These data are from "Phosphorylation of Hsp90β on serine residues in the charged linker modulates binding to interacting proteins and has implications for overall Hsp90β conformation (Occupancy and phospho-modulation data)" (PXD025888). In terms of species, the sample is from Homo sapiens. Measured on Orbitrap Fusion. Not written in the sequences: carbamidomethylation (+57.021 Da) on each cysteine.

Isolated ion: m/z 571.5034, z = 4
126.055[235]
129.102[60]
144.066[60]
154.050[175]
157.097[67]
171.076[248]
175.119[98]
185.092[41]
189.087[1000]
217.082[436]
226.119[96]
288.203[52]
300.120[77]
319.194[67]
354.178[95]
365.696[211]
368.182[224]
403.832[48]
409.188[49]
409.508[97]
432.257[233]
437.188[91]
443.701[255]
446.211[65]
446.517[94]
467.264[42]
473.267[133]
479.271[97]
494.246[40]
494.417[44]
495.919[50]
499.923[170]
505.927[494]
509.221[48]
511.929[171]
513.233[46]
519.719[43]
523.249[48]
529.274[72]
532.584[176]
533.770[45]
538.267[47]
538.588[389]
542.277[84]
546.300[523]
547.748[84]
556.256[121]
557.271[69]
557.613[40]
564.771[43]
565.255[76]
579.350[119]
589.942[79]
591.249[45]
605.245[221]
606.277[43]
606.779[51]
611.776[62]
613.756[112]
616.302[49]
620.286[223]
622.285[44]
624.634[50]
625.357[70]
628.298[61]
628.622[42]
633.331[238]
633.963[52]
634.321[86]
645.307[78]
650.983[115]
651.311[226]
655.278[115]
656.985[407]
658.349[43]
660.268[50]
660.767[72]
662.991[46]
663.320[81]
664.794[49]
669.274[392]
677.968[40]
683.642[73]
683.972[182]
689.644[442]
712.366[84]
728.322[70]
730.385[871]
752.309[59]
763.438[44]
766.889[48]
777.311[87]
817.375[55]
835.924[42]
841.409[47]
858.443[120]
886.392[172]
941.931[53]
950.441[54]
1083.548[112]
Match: SEPSDHSRHS[Phospho]PQQPSNGSLR
Reliability: 0.80
Alternatives: SEPSDHS[Phospho]RHSPQQPSNGSLR (0.15)
From protein: Tight junction protein 1 (TJP1, Q07157) | Location: 320-339 | Protein's organism: Homo sapiens
Peak labels (best match): 175.12 = y1+ | 189.09 = a2+ | 217.08 = b2+ | 288.20 = y2+ | 300.12 = internal PSD | 354.18 = internal PQQ | 365.70 = y7++ | 432.26 = y4+ | 529.27 = y5-NH3+ | 533.77 = y10-NH3++ | 538.27 = internal PQQPS | 542.28 = y10++ | 546.30 = y5+ | 589.94 = y15+++ | 616.30 = y6-NH3+ | 633.33 = y6+ | 689.64 = y18+++ | 728.32 = b13-H3PO4++ | 730.39 = y7+ | 766.89 = y14-H3PO4++ | 777.31 = b13++ | 841.41 = y8-NH3+ | 858.44 = y8+ | 1083.55 = y10+